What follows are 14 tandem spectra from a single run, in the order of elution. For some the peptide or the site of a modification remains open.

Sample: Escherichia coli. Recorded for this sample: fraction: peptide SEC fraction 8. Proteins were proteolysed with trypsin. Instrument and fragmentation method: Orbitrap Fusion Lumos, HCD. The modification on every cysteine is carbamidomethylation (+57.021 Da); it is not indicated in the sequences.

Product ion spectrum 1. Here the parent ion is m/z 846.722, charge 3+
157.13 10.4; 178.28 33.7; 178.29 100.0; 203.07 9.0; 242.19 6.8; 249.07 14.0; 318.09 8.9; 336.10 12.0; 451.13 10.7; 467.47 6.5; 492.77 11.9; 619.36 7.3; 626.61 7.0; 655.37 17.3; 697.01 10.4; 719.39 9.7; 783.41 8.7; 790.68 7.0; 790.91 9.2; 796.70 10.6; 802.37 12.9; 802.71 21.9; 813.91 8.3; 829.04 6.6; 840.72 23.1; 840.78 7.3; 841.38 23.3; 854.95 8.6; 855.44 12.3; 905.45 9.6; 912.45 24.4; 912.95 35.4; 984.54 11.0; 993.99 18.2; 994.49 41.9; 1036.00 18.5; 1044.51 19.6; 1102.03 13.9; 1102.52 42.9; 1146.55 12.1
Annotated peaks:
- y2, 249.07
- y3, 336.10
- y4, 451.13
- b5, 655.37
- b9, 984.54
- b9 2+, 492.77
- b13 2+, 719.39
- b15 2+, 783.41
- b16 2+, 854.95
- b17 2+, 912.45
- b18 2+, 993.99
- b19 2+, 1044.51
- b20 2+, 1102.03
- y3-H2O, 318.09
- b19-NH3 2+, 1036.00
- parent-H2O 3+, 840.72
- b17 2+ isotope, 912.95
- b18 2+ isotope, 994.49
Proposed peptide: RFHTLSGGKPQVEGAE[+14.0157]DYTDSDD, probability 0.35; or none of these, probability 0.65

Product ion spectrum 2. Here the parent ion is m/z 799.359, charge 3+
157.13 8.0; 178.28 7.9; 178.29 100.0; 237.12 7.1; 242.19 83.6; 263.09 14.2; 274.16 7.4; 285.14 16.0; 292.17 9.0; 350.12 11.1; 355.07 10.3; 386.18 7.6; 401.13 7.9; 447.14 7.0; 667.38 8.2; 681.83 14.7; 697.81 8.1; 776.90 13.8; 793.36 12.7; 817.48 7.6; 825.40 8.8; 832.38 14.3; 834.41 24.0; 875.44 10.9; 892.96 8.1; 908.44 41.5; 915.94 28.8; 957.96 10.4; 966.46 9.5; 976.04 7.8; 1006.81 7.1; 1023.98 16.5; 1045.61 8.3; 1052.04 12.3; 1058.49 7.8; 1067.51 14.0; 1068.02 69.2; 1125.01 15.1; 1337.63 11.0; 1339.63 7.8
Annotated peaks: no ion series assigned
Proposed peptide: no reliable match

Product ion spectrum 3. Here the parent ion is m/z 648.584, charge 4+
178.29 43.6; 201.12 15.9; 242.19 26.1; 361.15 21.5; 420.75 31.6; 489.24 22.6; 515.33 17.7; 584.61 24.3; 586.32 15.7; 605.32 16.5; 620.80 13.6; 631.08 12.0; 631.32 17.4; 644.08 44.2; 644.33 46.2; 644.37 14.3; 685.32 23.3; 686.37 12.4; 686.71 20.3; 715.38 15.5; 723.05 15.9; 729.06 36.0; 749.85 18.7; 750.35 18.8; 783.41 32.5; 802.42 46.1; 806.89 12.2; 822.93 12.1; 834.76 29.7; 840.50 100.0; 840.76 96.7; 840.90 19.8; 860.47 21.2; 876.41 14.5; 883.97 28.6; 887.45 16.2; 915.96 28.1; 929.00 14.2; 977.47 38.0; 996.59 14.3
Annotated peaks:
- y4, 515.33
- y5, 644.37
- y7, 840.50
- y7 2+, 420.75
- y9, 996.59
- y16 2+, 860.47
- y17 2+, 929.00
- y19 3+, 686.37
- y20 3+, 729.06
- y21 3+, 783.41
- y22 3+, 802.42
- y23 3+, 840.76
- b17 2+, 876.41
- b17 3+, 584.61
- parent-H2O 4+, 644.08
- parent-NH3 4+, 644.33
- int SL, 201.12
- y19 3+ isotope, 686.71
Proposed peptide: AN[+0.9840]GYQSLHTSMIGPHGVPVEVQIR, probability 0.80; or none of these, probability 0.20

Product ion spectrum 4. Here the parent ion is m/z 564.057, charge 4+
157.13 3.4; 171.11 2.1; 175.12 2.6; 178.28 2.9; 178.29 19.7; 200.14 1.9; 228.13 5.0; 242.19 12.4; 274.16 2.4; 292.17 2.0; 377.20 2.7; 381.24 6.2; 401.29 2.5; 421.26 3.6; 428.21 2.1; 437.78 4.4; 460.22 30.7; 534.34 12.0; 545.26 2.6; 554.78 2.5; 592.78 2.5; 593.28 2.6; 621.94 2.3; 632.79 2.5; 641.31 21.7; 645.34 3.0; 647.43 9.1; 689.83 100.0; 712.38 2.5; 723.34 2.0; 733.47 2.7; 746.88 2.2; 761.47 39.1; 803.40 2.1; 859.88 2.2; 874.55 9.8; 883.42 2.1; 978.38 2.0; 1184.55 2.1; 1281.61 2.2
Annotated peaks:
- y1, 175.12
- y3, 401.29
- y9, 1184.55
- y9 2+, 592.78
- y10, 1281.61
- y10 2+, 641.31
- y11 2+, 689.83
- y11 3+, 460.22
- y13 2+, 803.40
- b4, 421.26
- b5, 534.34
- b6, 647.43
- b7, 761.47
- b7 2+, 381.24
- b8, 874.55
- b8 2+, 437.78
- y10-NH3 2+, 632.79
- a7, 733.47
- int LG, 171.11
- int LN-CO, 200.14
- int LN, 228.13
- y9 2+ isotope, 593.28
Proposed peptide: HLGLLLNIPPCENQHDLLR with an M+1 precursor, probability 0.99
Modifications: only the fixed ones; Theoretical neutral mass: 2251.1896 Da; Share of listed intensity explained: 79%; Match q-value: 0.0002; Order not shown by the fragments: H1-L4, C11-D16

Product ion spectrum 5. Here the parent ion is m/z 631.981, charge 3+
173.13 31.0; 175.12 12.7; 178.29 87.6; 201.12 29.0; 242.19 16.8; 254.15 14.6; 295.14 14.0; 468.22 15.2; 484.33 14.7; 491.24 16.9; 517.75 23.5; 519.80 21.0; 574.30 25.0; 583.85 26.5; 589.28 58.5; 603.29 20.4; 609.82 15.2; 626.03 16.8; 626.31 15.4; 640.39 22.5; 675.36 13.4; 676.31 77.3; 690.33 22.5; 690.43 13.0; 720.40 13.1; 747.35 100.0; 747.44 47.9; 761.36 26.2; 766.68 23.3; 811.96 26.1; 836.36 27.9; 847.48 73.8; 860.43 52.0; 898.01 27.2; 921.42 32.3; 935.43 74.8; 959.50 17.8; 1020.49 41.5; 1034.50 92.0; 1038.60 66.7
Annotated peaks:
- y1, 175.12
- y5, 589.28
- y5 2+, 295.14
- y6, 676.31
- y7, 747.35
- y8, 860.43
- y9, 959.50
- b7, 836.36
- b8, 935.43
- b8 2+, 468.22
- b9, 1034.50
- b9 2+, 517.75
- b10 2+, 574.30
- b11 2+, 609.82
Proposed peptide: KGE[+14.0157]MNFDVVIASPDAMR, probability 0.25; or KGEMNFD[+14.0157]VVIASPDAMR, probability 0.10; or none of these, probability 0.65

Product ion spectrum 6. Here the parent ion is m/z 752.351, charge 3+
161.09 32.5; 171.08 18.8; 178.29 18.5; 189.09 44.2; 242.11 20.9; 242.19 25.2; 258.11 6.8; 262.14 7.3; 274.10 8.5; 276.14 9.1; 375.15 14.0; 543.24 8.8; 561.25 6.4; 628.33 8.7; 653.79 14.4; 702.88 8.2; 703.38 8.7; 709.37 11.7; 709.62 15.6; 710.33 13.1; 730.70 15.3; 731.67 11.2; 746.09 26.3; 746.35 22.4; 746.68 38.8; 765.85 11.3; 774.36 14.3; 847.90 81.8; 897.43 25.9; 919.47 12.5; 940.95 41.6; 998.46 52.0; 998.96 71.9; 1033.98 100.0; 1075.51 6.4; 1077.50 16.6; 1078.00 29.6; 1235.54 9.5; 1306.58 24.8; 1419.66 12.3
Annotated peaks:
- y2, 262.14
- y9, 1075.51
- y10, 1235.54
- y11, 1306.58
- y11 2+, 653.79
- y12, 1419.66
- y12 2+, 710.33
- y13 2+, 774.36
- y14 2+, 847.90
- y15 2+, 897.43
- y16 2+, 940.95
- y17 2+, 998.46
- y18 2+, 1033.98
- y19 2+, 1077.50
- b2, 189.09
- b4, 375.15
- b6, 561.25
- y13-NH3 2+, 765.85
- b2-H2O, 171.08
- b3-H2O, 242.11
- b6-H2O, 543.24
- a2, 161.09
- parent-H2O 3+, 746.35
- parent-NH3 3+, 746.68
- int SAD, 274.10
- int FQ, 276.14
- y17 2+ isotope, 998.96
- y19 2+ isotope, 1078.00
Proposed peptide: TSADSVFQIACHEETFGLDK, probability 0.99
Modifications: only the fixed ones; Theoretical neutral mass: 2254.0212 Da; Share of listed intensity explained: 82%; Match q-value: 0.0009; Order not shown by the fragments: H12-L18, D19-K20

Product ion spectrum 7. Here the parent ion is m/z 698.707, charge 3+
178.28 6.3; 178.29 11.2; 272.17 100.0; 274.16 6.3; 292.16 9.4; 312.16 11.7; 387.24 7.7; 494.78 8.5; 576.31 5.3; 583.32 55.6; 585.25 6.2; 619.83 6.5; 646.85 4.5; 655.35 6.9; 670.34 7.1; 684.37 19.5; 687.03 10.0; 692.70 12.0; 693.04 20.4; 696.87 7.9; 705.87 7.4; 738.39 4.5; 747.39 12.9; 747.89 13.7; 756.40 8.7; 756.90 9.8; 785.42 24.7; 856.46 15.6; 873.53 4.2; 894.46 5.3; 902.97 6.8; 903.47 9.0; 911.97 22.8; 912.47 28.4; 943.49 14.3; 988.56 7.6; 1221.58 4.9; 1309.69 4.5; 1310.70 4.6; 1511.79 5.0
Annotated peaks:
- y2, 272.17
- y5, 583.32
- y5 2+, 292.16
- y6, 684.37
- y7, 785.42
- y8, 856.46
- y9, 943.49
- y11, 1221.58
- b2, 274.16
- b3, 387.24
- b7, 873.53
- b8, 988.56
- b8 2+, 494.78
- b9 2+, 576.31
- b10 2+, 619.83
- b11, 1309.69
- b11 2+, 655.35
- b12 2+, 705.87
- b13, 1511.79
- b13 2+, 756.40
- b16 2+, 911.97
- b12-H2O 2+, 696.87
- b13-H2O 2+, 747.39
- b16-H2O 2+, 902.97
- parent-H2O 3+, 692.70
- parent-NH3 3+, 693.04
- int PVD, 312.16
- b13-H2O 2+ isotope, 747.89
- b13 2+ isotope, 756.90
- b16-H2O 2+ isotope, 903.47
- b16 2+ isotope, 912.47
- b11 isotope, 1310.70
Proposed peptide: MK[+14.0157]LPIYLDYSATTPVDPR, probability 0.85; or none of these, probability 0.15
Modifications: methylation on K2; Theoretical neutral mass: 2093.0867 Da; Share of listed intensity explained: 90%; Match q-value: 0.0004; Order not shown by the fragments: M1-K2, P4-L7, P14-D16, P17-R18

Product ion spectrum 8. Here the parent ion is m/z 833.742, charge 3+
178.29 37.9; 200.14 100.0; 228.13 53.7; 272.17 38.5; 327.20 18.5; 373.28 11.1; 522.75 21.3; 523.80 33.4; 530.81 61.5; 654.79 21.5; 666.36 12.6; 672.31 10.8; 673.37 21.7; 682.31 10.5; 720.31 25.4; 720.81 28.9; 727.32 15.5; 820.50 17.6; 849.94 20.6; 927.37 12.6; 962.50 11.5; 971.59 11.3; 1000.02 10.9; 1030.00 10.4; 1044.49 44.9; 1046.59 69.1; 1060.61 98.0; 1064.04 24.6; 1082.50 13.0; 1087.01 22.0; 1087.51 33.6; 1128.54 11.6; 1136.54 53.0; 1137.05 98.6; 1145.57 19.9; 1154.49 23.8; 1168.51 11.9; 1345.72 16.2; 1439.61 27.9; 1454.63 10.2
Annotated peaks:
- y3, 373.28
- y7, 820.50
- y9, 1060.61
- y9 2+, 530.81
- y12, 1345.72
- y12 2+, 673.37
- y19 2+, 1087.01
- y20 2+, 1136.54
- b2, 228.13
- b3, 327.20
- b10, 1154.49
- b12 2+, 654.79
- b13, 1439.61
- b13 2+, 720.31
- a2, 200.14
- b13 2+ isotope, 720.81
- y19 2+ isotope, 1087.51
- y20 2+ isotope, 1137.05
Proposed peptide: NIVDGNHQM[+15.9949]EPGMPE[+14.0157]SFNVLLK, probability 0.40; or none of these, probability 0.60

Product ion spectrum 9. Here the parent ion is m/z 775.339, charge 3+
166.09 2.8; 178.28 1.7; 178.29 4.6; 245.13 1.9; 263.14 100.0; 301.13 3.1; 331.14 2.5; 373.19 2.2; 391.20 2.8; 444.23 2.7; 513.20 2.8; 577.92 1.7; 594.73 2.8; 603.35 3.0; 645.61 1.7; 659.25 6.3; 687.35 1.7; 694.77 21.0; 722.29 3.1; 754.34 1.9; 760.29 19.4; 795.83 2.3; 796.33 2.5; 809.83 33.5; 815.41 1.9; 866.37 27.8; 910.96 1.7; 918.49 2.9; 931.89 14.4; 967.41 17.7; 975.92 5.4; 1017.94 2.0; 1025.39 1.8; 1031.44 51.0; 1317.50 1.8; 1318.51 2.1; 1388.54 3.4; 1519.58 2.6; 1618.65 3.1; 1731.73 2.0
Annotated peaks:
- y1, 166.09
- y2, 263.14
- y3, 391.20
- b2, 301.13
- b9, 1025.39
- b9 2+, 513.20
- b10 2+, 594.73
- b11, 1317.50
- b11 2+, 659.25
- b12, 1388.54
- b12 2+, 694.77
- b13, 1519.58
- b13 2+, 760.29
- b14, 1618.65
- b14 2+, 809.83
- b15, 1731.73
- b15 2+, 866.37
- b16 2+, 931.89
- b17 2+, 967.41
- b18 2+, 1031.44
- y3-H2O, 373.19
- y4-H2O, 444.23
- int LM, 245.13
- int MAQ, 331.14
- b11 isotope, 1318.51
Proposed peptide: YHPHGDSACYEAMVLMAQPF, probability 0.99
Modifications: only the fixed ones; Theoretical neutral mass: 2322.9860 Da; Share of listed intensity explained: 90%; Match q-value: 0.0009; Order not shown by the fragments: Y1-H2, P3-C9

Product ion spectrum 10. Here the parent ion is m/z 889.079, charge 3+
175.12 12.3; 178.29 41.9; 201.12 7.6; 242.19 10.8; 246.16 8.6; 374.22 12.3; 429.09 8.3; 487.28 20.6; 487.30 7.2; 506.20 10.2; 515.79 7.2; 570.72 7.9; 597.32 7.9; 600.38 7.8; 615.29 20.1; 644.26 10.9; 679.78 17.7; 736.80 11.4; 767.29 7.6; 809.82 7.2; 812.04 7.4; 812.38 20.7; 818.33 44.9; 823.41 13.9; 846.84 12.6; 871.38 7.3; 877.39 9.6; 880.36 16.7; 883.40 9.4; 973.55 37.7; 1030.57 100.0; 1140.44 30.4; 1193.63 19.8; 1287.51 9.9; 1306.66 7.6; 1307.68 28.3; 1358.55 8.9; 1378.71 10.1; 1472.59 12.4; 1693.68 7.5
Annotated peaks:
- y1, 175.12
- y2, 246.16
- y3, 374.22
- y4, 487.30
- y5, 600.38
- y8, 973.55
- y8 2+, 487.28
- y9, 1030.57
- y9 2+, 515.79
- y10, 1193.63
- y10 2+, 597.32
- y11, 1307.68
- y12, 1378.71
- b8, 880.36
- b9 2+, 506.20
- b10, 1140.44
- b10 2+, 570.72
- b11, 1287.51
- b11 2+, 644.26
- b12, 1358.55
- b12 2+, 679.78
- b13, 1472.59
- b13 2+, 736.80
- b14 2+, 818.33
- b15 2+, 846.84
- b14-NH3 2+, 809.82
- parent-NH3 3+, 883.40
Proposed peptide: HQQAADNN[+0.9840]MEFANYGPFELLQAR, probability 0.40; or HQQAADN[+0.9840]NMEFANYGPFELLQAR, probability 0.40; or HQ[+0.9840]QAADNNMEFANYGPFELLQAR, probability 0.10; or HQQ[+0.9840]AADNNMEFANYGPFELLQAR, probability 0.05

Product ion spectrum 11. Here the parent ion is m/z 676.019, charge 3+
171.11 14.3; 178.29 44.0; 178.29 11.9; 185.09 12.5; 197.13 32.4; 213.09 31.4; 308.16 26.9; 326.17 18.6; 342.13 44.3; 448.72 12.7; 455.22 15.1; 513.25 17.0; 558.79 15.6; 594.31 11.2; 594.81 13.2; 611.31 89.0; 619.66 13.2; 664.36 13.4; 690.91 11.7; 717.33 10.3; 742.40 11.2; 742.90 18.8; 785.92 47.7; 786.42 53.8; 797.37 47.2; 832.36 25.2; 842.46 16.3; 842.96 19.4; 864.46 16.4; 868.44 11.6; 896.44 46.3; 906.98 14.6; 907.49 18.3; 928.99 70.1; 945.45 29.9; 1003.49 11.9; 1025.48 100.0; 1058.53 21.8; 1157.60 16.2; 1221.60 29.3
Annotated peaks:
- y5, 717.33
- y6, 832.36
- y7, 945.45
- y8, 1058.53
- y9, 1157.60
- y11 2+, 664.36
- y13 2+, 742.40
- y14 2+, 785.92
- y15 2+, 842.46
- y16 2+, 906.98
- b2, 213.09
- b3, 342.13
- b4, 455.22
- b9, 868.44
- a2, 185.09
- y13 2+ isotope, 742.90
- y14 2+ isotope, 786.42
- y15 2+ isotope, 842.96
- y16 2+ isotope, 907.49
Proposed peptide: DPELSGVGLVILDEFHER with an M+1 precursor, probability 0.99
Modifications: none; Theoretical neutral mass: 2024.0215 Da; Share of listed intensity explained: 40%; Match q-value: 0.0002; Order not shown by the fragments: D1-P2, G6-V7, G8-L9, E14-R18

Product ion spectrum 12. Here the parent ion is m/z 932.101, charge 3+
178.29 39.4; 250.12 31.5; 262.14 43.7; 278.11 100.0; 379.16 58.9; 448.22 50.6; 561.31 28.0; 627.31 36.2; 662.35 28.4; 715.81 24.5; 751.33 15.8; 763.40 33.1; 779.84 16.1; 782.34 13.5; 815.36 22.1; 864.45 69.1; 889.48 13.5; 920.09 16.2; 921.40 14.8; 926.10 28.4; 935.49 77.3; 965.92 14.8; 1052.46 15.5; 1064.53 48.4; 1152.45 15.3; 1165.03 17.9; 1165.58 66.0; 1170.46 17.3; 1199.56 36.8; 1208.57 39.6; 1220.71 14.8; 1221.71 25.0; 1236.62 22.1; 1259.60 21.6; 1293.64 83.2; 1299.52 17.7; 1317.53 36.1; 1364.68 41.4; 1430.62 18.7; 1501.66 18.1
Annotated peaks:
- y2, 262.14
- y3, 448.22
- y4, 561.31
- y5, 662.35
- y6, 763.40
- y7, 864.45
- y8, 935.49
- y9, 1064.53
- y10, 1165.58
- y11, 1236.62
- y12, 1293.64
- y13, 1364.68
- y22 2+, 1208.57
- b2, 278.11
- b3, 379.16
- b6, 782.34
- b10, 1170.46
- b11, 1317.53
- b12, 1430.62
- b13, 1501.66
- y22-H2O 2+, 1199.56
- b10-H2O, 1152.45
- b11-H2O, 1299.52
- a2, 250.12
- parent-H2O 3+, 926.10
Proposed peptide: NYTPYE[+14.0157]GDESFLAGATEATTTLWDK, probability 0.75; or NYTPYEGDE[+14.0157]SFLAGATEATTTLWDK, probability 0.10; or none of these, probability 0.15

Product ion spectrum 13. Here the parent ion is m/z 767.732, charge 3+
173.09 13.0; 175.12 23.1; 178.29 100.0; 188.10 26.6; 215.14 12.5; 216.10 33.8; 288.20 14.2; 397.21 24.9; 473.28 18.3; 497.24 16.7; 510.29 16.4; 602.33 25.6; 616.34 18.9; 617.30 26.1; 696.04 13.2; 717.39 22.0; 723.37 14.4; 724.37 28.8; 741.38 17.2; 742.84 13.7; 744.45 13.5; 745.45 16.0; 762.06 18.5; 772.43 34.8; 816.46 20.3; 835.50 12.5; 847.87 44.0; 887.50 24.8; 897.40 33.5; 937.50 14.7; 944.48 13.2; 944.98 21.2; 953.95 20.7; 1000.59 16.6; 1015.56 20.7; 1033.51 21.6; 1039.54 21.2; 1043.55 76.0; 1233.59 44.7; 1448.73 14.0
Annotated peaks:
- y1, 175.12
- y4, 473.28
- y5, 602.33
- y7, 772.43
- y9, 1033.51
- y11, 1233.59
- y11 2+, 617.30
- y13 2+, 724.37
- y19 2+, 1043.55
- y19 3+, 696.04
- b2, 216.10
- b7, 741.38
- b7-H2O, 723.37
- b9-H2O, 937.50
- a2, 188.10
- parent-NH3 3+, 762.06
- int IT, 215.14
Proposed peptide: NTPVSELITLGE[+14.0157]NM[+15.9949]GLENLAR, probability 0.40; or none of these, probability 0.60

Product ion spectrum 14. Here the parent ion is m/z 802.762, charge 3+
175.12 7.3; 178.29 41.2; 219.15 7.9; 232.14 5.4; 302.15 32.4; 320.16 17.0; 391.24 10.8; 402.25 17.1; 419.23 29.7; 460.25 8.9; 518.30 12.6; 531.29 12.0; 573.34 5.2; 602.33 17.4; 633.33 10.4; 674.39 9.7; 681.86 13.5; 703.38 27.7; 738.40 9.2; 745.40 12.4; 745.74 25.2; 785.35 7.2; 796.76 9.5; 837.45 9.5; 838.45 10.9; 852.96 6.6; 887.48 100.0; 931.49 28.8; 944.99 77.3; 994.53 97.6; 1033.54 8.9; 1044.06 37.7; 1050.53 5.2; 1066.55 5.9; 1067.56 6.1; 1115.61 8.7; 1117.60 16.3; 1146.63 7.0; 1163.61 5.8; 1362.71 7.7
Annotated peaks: no ion series assigned
Proposed peptide: unassigned